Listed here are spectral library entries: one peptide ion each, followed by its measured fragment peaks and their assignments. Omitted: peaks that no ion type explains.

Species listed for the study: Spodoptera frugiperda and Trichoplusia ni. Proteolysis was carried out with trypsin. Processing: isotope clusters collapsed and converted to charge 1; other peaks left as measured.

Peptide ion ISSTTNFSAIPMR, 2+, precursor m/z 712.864
120.0806 (11) <Imm-F>
173.1286 (9) <a2>
175.1188 (11) <y1>
185.1284 (9) <int AI>
201.1243 (9) <b2>
211.1430 (7) <int IP>
386.1846 (9) <y3-NH3>
403.2128 (100) <y3>
516.2919 (11) <y4>
587.3358 (14) <y5>
674.3682 (78) <y6>
821.4352 (41) <y7>
935.4710 (63) <y8>
1036.5187 (53) <y9>
1137.5608 (13) <y10>
1224.6019 (57) <y11>
1311.6470 (36) <y12>
Assignment confidence: 99%

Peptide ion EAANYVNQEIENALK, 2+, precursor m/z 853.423
136.0761 (11) <Imm-Y>
147.1126 (6) <y1>
173.0925 (12) <a2>
183.0771 (8) <b2-H2O>
186.0878 (22) <int AN>
201.0875 (16) <b2>
243.1111 (7) <int NQ>
250.1193 (11) <int NY-CO>
254.1140 (7) <b3-H2O>
257.1245 (7) <int AAN>
260.1968 (8) <y2>
272.1247 (8) <b3>
278.1137 (9) <int NY>
315.1316 (8) <int ENA>
331.2350 (7) <y3>
349.1495 (11) <int ANY>
368.1565 (16) <b4-H2O>
369.1442 (7) <b4-NH3>
372.1513 (12) <int NQE>
377.1830 (5) <int NYV>
386.1665 (11) <b4>
445.2780 (20) <y4>
471.2211 (3) <int VNQE>
521.2381 (6) <a5>
531.2200 (29) <b5-H2O>
549.2311 (11) <b5>
556.3062 (2) <y5-H2O>
574.3207 (27) <y5>
687.4060 (19) <y6>
798.4406 (2) <y7-H2O>
816.4506 (17) <y7>
927.4815 (11) <y8-NH3>
944.5088 (18) <y8>
1041.5232 (20) <y9-NH3>
1058.5496 (100) <y9>
1140.5984 (7) <y10-NH3>
1157.6188 (66) <y10>
1320.6881 (28) <y11>
1434.7332 (6) <y12>
1505.7686 (3) <y13>
Assignment confidence: 99%

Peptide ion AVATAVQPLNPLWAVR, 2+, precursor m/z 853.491
143.1181 (4) <a2>
155.0814 (1) <int AT-H2O>
171.1132 (6) <b2>
173.0921 (3) <int AT>
175.1196 (3) <y1>
226.1188 (5) <int QP>
228.1347 (2) <int VQ>
242.1501 (5) <b3>
244.1298 (2) <int ATA>
254.1506 (2) <int VAT-H2O>
272.1611 (3) <int VAT>
299.1729 (2) <int AVQ>
315.2039 (2) <a4>
325.1870 (12) <b4-H2O>
343.1980 (8) <b4>
345.2249 (4) <y3>
386.2411 (1) <a5>
396.2242 (13) <b5-H2O>
414.2349 (11) <b5>
453.2489 (2) <int QPLN>
495.2932 (3) <b6-H2O>
513.3037 (4) <b6>
531.3055 (3) <y4>
641.3644 (1) <b7>
741.4417 (12) <y6>
838.4590 (1) <y7-NH3>
855.4865 (6) <y7>
968.5673 (4) <y8>
1048.5974 (2) <y9-NH3>
1065.6217 (100) <y9>
1175.6732 (2) <b12>
1176.6566 (9) <y10-NH3>
1193.6804 (44) <y10>
1292.7487 (26) <y11>
1346.7507 (1) <y12-NH3>
1363.7831 (12) <y12>
1464.8411 (3) <y13>
Assignment confidence: 99%

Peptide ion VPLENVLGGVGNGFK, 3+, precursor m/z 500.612
129.1021 (6) <y1-H2O>
147.1129 (3) <y1>
183.1501 (1) <int PL-CO>
197.1285 (3) <b2>
211.1447 (1) <int PL>
214.1206 (1) <int NV>
229.0939 (1) <int GNG>
294.1818 (3) <y2>
310.2134 (2) <b3>
340.1884 (8) <int PLE>
351.2036 (3) <y3>
439.2548 (3) <b4>
454.2293 (13) <int PLEN>
465.2479 (3) <y4>
522.2679 (47) <y5>
525.3062 (8) <a5>
536.2756 (6) <b5-NH3>
553.2993 (54) <b5>
621.3353 (5) <y6>
624.3710 (23) <a6>
635.3401 (3) <b6-NH3>
652.3685 (56) <b6>
678.3571 (13) <y7>
735.3793 (100) <y8>
848.4582 (7) <y9>
879.4995 (2) <b9>
Assignment confidence: 99%

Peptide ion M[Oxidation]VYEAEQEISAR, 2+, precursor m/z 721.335
136.0755 (6) <Imm-Y>
175.1184 (5) <y1>
219.1165 (55) <a2>
247.1117 (10) <b2>
410.1766 (10) <b3>
575.3097 (6) <y5>
703.3813 (11) <y6>
903.4574 (26) <y8>
1032.5018 (44) <y9>
1195.5669 (100) <y10>
Assignment confidence: 99%